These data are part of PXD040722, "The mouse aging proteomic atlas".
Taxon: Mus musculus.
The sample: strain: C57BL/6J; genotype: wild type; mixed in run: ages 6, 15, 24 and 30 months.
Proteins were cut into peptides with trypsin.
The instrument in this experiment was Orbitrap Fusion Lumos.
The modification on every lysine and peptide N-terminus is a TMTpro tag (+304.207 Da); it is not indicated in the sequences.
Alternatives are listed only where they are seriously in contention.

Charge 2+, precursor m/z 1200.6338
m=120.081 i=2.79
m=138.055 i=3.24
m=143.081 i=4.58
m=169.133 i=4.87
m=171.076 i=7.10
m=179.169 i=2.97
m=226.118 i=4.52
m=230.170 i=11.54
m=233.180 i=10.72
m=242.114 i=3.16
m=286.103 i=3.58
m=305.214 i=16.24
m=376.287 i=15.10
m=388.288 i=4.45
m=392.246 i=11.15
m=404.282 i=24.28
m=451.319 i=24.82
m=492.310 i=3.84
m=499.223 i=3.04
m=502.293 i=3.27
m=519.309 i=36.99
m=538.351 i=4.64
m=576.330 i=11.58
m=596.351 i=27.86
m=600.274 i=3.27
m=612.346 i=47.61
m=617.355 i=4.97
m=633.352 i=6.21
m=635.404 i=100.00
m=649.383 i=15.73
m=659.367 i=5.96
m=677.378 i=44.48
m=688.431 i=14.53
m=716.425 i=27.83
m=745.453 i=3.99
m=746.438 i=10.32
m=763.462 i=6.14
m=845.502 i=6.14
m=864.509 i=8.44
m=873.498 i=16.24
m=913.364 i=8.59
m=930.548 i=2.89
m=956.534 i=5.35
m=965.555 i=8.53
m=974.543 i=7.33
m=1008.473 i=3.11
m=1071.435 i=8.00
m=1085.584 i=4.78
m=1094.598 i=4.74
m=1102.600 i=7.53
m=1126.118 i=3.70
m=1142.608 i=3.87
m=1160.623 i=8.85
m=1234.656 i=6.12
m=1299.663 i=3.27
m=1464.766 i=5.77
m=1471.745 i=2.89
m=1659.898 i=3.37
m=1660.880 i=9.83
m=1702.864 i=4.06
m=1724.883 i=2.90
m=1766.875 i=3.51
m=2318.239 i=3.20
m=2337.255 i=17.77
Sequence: VDGTPVTQGM(ox)ETTQPSK
Probability correct: 0.99
Close rivals: none found
Chemical formula: C89[13C]14H172N22[15N]4O36S
Calculated monoisotopic mass: 2399.2499 Da
Mass error: +1.3 ppm
Peaks accounted for: y3 (635.404), b4 (677.378), b2 (519.309), y1 (451.319), b1 (404.282), whole tag (305.214), b6 (873.498), a4 (649.383), a1 (376.287), b3 (576.330), y4-NH3 (746.438), y6 (965.555), y5 (864.509), b8 (1102.600), b7 (974.543), y4 (763.462), a6 (845.502), y9-CH4SO (1234.656), b4-H2O (659.367), b7-H2O (956.534), b8-NH3 (1085.584), y7 (1094.598), y2 (538.351), int(QP) (226.118), y4-H2O (745.453), b9-NH3 (1142.608)